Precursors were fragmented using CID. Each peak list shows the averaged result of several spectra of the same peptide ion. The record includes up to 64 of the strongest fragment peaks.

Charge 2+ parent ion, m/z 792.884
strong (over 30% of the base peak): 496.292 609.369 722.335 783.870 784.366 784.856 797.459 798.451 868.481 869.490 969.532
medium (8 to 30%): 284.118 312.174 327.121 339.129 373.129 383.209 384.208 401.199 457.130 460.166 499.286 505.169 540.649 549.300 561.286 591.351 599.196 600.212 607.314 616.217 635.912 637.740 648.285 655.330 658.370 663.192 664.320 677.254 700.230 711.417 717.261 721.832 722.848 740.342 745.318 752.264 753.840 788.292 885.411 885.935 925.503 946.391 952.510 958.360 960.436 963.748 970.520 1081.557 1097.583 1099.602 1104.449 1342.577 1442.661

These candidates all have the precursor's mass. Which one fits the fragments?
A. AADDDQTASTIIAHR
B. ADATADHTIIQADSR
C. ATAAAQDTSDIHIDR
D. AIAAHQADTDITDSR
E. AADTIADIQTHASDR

Answer: A, AADDDQTASTIIAHR. Looking at matched b and y ions, we get 16 for A, 1 for B, 0 for C, 0 for D and 3 for E.

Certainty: confident
Ions assigned:
784.366,precursor-NH3 2+
797.459,y7
783.870,precursor-H2O 2+
969.532,y9
868.481,y8
496.292,y4
609.369,y5
784.856,precursor-NH3 2+ isotope
798.451,y7 isotope
722.335,y13 2+ isotope
717.261,b7
664.320,y12 2+
970.520,y9 isotope
721.832,y13 2+
1097.583,y10
312.174,y2
788.292,b8
616.217,b6
460.166,DDQT internal
952.510,y9-NH3
383.209,y3
722.848,y13 2+ 2nd isotope
549.300,y10 2+
655.330,y12-H2O 2+
958.360,b10-H2O
1442.661,y13
700.230,b7-NH3
373.129,b4
599.196,b6-NH3